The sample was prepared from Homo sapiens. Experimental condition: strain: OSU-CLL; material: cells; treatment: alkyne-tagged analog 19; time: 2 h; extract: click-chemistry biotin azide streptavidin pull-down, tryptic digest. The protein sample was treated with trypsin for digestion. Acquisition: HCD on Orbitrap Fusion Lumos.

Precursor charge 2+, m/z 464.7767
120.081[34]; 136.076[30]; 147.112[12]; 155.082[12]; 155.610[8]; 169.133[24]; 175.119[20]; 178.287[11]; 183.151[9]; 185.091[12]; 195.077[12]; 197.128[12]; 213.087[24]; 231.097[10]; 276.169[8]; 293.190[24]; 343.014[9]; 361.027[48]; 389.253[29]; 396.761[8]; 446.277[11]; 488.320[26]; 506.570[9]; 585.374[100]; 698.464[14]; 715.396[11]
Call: ETLPVLTR
Confidence in the match: almost certain, 99%
Mods: none | Formula: C41H73N11O13 | Calculated monoisotopic mass: 927.5389 Da | Mass error: -0.1 ppm | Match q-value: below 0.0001 | Species: Homo sapiens | Residues whose order the peaks leave open: E1-T2
Marked peaks: {"169.133": "int PV-CO", "175.119": "y1", "197.128": "int PV", "213.087": "b2-H2O", "231.097": "b2", "276.169": "y2", "293.190": "y5 2+", "389.253": "y3", "488.320": "y4", "585.374": "y5", "698.464": "y6"}